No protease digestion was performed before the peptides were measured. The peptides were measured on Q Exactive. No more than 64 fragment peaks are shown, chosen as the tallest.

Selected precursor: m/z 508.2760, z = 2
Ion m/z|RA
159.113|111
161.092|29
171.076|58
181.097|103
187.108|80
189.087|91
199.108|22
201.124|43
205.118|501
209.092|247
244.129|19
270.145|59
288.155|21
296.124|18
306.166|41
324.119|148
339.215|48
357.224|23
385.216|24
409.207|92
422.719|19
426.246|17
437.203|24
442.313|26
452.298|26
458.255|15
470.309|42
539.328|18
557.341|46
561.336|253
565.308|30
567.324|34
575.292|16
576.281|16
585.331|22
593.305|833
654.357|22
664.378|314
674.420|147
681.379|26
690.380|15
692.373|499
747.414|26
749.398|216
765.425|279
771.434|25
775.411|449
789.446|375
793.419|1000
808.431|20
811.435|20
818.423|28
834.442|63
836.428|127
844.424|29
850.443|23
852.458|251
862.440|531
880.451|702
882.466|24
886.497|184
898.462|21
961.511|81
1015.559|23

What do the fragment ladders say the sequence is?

The precursor is at m/z 508.2760, its charge is 2+, and its neutral mass is 1014.537 Da.

Start at 19.018 (water plus a proton) and follow the y series from the C-terminus:
y2 205.118: +186.100 = a mass that would fit S + V
y3 306.166: +101.048 = T
y5 561.336: +255.170 = a mass that would fit R + V
y6 674.420: +113.084 = L/I
y7 789.446: +115.026 = D
y8 886.497: +97.051 = P
Between the last y ion and the whole peptide (MH+): 129.05 = E

Start at 1.007 (a proton) and follow the b series from the N-terminus:
b ion 811.435: +810.428 = an unresolved gap
b ion 898.462: +87.027 = S
Taking water and the last b ion from MH+ leaves 99.07 = V

Result: EPDL<255.170>TSV, incomplete where a mass is shown. Mass does not tell L from I, so L stands for either.

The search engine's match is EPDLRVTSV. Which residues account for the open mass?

255.170: RV, 255.170 by calculation
The peptide's calculated mass is 1014.535 Da.

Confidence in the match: 99%
Fragment assignments: 793.419 is b7-H2O; 593.305 is b5-H2O; 880.451 is b8-H2O; 205.118 is y2; 692.373 is b6-H2O; 789.446 is y7; 561.336 is y5; 209.092 is b2-H2O; 886.497 is y8; 324.119 is b3-H2O; 674.420 is y6; 189.087 is int(TS); 187.108 is y2-H2O; 171.076 is int(TS-H2O); 339.215 is int(RVT-H2O); 201.124 is int(VT); 470.309 is int(LRVT); 306.166 is y3; 161.092 is int(TS-CO); 771.434 is y7-H2O; 437.203 is b4-H2O; 357.224 is int(RVT); 199.108 is a2; 288.155 is y3-H2O; 898.462 is b8; 811.435 is b7